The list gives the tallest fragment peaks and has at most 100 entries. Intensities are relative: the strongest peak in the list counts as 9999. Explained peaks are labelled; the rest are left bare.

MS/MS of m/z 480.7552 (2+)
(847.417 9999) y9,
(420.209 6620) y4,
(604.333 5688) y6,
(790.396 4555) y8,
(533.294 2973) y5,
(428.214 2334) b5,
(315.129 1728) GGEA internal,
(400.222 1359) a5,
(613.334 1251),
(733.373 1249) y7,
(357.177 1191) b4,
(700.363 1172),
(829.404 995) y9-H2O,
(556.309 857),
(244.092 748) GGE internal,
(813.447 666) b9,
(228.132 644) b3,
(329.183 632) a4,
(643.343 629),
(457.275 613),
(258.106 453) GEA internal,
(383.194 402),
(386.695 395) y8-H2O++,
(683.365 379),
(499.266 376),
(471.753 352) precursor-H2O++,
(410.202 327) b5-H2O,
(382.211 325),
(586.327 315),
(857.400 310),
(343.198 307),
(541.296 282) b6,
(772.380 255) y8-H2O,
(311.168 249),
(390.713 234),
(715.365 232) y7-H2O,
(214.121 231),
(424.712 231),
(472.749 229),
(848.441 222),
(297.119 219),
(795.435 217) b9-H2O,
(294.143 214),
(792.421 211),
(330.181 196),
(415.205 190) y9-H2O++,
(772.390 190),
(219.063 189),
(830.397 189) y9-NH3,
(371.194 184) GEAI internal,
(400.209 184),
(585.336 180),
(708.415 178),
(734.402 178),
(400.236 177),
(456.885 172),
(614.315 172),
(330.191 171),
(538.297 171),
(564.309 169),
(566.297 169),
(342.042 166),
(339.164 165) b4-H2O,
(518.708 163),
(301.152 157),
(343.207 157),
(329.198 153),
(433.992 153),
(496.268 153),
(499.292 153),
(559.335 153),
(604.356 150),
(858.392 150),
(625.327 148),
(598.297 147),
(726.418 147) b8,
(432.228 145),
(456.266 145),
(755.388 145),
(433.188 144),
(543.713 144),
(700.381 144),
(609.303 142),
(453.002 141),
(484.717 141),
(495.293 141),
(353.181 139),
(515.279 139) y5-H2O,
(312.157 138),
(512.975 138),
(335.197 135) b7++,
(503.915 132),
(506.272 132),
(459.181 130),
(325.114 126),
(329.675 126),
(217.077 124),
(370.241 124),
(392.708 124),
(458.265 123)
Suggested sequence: LGGEAIKGSE [99%]
Monoisotopic mass: 959.4924 Da
Mass error: +3.6 ppm
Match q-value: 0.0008
Stretches of unproven order: none

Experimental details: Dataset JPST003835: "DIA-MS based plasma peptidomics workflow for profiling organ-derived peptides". Origin (species): Mus musculus. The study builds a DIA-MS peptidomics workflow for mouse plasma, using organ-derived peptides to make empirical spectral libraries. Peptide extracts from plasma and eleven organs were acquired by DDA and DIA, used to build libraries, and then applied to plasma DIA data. Experimental condition: material: pancreas; extract: endogenous peptide extract. Sample preparation did not include digestion with a protease. Acquisition was done on timsTOF HT.